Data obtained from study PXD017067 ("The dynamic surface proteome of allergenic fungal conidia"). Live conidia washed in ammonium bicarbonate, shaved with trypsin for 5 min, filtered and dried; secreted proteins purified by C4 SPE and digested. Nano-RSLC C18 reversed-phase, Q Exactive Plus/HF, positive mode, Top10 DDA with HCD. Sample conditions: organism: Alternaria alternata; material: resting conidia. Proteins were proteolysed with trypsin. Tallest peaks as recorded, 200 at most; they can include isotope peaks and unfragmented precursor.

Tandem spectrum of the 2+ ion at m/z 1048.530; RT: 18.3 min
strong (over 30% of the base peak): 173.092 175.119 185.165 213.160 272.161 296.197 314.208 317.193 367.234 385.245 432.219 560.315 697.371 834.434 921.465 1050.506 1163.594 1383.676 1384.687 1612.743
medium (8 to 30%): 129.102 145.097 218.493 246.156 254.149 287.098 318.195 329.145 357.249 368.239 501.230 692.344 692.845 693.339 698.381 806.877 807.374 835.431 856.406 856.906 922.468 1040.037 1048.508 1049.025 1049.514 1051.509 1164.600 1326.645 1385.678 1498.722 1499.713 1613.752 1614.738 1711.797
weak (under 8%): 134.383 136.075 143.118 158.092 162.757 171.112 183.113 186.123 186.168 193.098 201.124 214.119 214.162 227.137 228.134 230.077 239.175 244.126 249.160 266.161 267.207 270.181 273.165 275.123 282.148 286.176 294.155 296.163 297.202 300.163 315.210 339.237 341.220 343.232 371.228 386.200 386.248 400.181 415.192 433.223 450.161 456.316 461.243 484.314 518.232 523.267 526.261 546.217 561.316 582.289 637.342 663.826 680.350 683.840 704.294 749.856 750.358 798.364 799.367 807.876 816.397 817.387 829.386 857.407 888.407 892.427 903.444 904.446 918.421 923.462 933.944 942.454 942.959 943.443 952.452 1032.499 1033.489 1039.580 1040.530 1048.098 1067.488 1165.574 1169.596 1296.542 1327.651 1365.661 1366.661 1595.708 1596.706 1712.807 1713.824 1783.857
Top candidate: LVTAVNDGYLESHHKDAAR
Confidence in the match: 99%
Modifications: none; Elemental formula: C90H142N28O30; Calculated monoisotopic mass: 2095.0447 Da; Share of listed intensity explained: 82%; Backbone bonds with an ion: 17 of 18; Source protein: 60S ribosomal protein L8 (AA0117_g6787, A0A177D7N9); Residues: 218-236
Assignments:
y_1+ 175.12
y_2+ 246.16
y_3+ 317.19
y_4+ 432.22
y_5+ 560.32
y_6+ 697.37
y_7+ 834.43
y_8+ 921.47
y_9+ 1050.51
y_10+ 1163.59
y_11+ 1326.65
y_11++ 663.83
y_12+ 1383.68
y_12++ 692.34
y_13++ 749.86
y_14+ 1612.74
y_14++ 806.88
y_15++ 856.41
y_17++ 942.45
b_2+ 213.16
b_3+ 314.21
b_4+ 385.25
b_5+ 484.31
y_1-NH3+ 158.09
y_3-NH3+ 300.16
y_4-NH3+ 415.19
y_6-NH3+ 680.35
y_8-NH3+ 904.45
y_9-H2O+ 1032.50
y_9-NH3+ 1033.49
y_12-H2O+ 1365.66
y_14-NH3+ 1595.71
y_14-NH3++ 798.36
y_17-NH3++ 933.94
b_3-H2O+ 296.20
b_4-H2O+ 367.23
a_2+ 185.17
a_4+ 357.25
a_5+ 456.32
int. AV-CO 143.12
int. TA-CO 145.10
int. AV 171.11
int. TA 173.09
int. VT-H2O 183.11
int. VN-CO 186.12
int. VT 201.12
int. VN 214.12
int. ND 230.08
int. VTA-H2O 254.15
int. HK 266.16
int. VTA 272.16
int. HH 275.12
int. NDG 287.10
int. VND 329.15
int. VTAV 371.23
int. TAVN 386.20
int. AVND 400.18
int. NDGY 450.16
imm Y 136.08
a_2+ M+1 186.17
b_2+ M+1 214.16
int. VTA M+1 273.17
b_3-H2O+ M+1 297.20
b_3+ M+1 315.21
y_3+ M+1 318.20
b_4-H2O+ M+1 368.24
b_4+ M+1 386.25
y_4+ M+1 433.22
y_5+ M+1 561.32
y_12++ M+1 692.85
y_6+ M+1 698.38
y_13++ M+1 750.36
y_14++ M+1 807.37
y_14++ M+2 807.88
y_7+ M+1 835.43
y_15++ M+1 856.91
y_15++ M+2 857.41
y_8+ M+1 922.47
y_17++ M+1 942.96
y_9+ M+1 1051.51
y_10+ M+1 1164.60
y_11+ M+1 1327.65
y_12-H2O+ M+1 1366.66
y_12+ M+1 1384.69
y_14-NH3+ M+1 1596.71
y_14+ M+1 1613.75